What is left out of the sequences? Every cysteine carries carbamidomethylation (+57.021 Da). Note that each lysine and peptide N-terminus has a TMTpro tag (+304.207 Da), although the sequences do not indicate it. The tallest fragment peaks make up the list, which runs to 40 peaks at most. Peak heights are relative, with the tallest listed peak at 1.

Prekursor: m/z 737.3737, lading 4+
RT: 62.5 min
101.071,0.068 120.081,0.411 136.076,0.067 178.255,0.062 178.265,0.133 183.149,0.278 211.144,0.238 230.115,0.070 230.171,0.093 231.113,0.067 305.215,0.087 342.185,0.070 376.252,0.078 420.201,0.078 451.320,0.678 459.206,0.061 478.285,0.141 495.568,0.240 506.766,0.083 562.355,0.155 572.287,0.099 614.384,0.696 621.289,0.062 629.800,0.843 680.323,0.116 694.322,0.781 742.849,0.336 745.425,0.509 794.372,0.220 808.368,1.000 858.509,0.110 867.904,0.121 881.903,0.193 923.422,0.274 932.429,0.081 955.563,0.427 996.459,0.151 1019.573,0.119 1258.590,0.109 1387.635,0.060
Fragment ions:
- 451.320: y1
- 614.384: y2
- 745.425: y3
- 858.509: y4
- 955.563: y5
- 478.285: y5^2
- 506.766: b6^2
- 572.287: b7^2
- 1258.590: b8
- 629.800: b8^2
- 420.201: b8^3
- 1387.635: b9
- 694.322: b9^2
- 742.849: b10^2
- 495.568: b10^3
- 808.368: b11^2
- 881.903: b12^2
- 932.429: b13^2
- 996.459: b14^2
- 621.289: b8-NH3^2
- 923.422: b13-H2O^2
- 183.149: int(PL-CO)
- 211.144: int(PL)
- 230.115: int(TQ)
- 342.185: int(PLM)
- 101.071: imm(Q)
- 120.081: imm(F)
- 136.076: imm(Y)
- 305.215: cleaved tag
Peptide: RNGHNEMDEPMFTQPLMYK (very strong)
PTMs: only the fixed ones
Intensity explained: 87%
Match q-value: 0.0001
Stretches of unproven order: R1-E6

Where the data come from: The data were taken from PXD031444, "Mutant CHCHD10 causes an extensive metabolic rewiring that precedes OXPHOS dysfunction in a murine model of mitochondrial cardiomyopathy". Origin (species): Mus musculus. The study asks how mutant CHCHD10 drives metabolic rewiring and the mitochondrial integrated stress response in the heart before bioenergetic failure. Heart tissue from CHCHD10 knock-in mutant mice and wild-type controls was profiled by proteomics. Recorded for this sample: material: heart. Digestion enzyme: trypsin. The measurements used Orbitrap Fusion Lumos as the mass spectrometer and HCD for fragmentation.